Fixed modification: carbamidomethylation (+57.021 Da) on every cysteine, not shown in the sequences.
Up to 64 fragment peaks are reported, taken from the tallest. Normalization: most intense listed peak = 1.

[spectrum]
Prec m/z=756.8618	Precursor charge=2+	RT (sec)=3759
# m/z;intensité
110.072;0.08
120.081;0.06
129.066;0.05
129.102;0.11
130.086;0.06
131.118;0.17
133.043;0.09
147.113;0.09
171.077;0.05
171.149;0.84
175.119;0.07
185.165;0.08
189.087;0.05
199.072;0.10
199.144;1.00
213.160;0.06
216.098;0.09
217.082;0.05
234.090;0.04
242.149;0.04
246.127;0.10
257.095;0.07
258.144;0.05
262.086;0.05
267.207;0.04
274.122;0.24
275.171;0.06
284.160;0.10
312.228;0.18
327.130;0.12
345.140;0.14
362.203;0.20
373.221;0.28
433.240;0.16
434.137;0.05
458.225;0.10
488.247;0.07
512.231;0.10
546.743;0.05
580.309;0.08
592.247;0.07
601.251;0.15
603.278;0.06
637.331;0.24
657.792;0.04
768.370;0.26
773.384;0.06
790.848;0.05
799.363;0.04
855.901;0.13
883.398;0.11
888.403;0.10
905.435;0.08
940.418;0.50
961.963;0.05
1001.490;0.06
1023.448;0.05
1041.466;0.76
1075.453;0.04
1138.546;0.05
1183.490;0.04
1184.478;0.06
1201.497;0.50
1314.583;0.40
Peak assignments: {"147.113": "y1 +K", "275.171": "y2 +Q", "362.203": "y3 +S", "433.240": "y4 +A", "580.309": "y5 +F", "637.331": "y6 +G", "768.370": "y7 +M", "883.398": "y8 +D", "940.418": "y9 +G", "1041.466": "y10 +T", "1201.497": "y11 +C", "601.251": "y11 2+", "1314.583": "y12 +L", "657.792": "y12 2+", "199.144": "b2 +VV", "312.228": "b3 +L", "129.102": "y1-H2O", "130.086": "y1-NH3", "258.144": "y2-NH3", "1023.448": "y10-H2O", "512.231": "y10-H2O 2+", "1183.490": "y11-H2O", "1184.478": "y11-NH3", "592.247": "y11-H2O 2+", "171.149": "a2", "185.165": "int. VL-CO", "213.160": "int. VL", "216.098": "int. SQ", "234.090": "int. CT-CO", "246.127": "int. LC-CO", "262.086": "int. CT", "274.122": "int. LC", "434.137": "int. CTGD", "120.081": "immonium F", "133.043": "immonium C(cam)"}
Peptide call: VVLCTGDMGFASQK (0.99)
Modifications: only the fixed ones | Formula: C64H105N17O21S2 | Calculated monoisotopic mass: 1511.7112 Da | Error: -1.4 ppm | Intensity explained: 75% | Bond coverage: 12 of 13 | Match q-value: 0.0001 | Observed mass: 1511.709 Da

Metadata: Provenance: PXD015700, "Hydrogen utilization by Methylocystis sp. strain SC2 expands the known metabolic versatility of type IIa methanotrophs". organism=Methylocystis hydrogenophila. Conditions of this sample: strain: SC2; material: cells. The peptides result from digestion with trypsin. The instrument used was Q Exactive.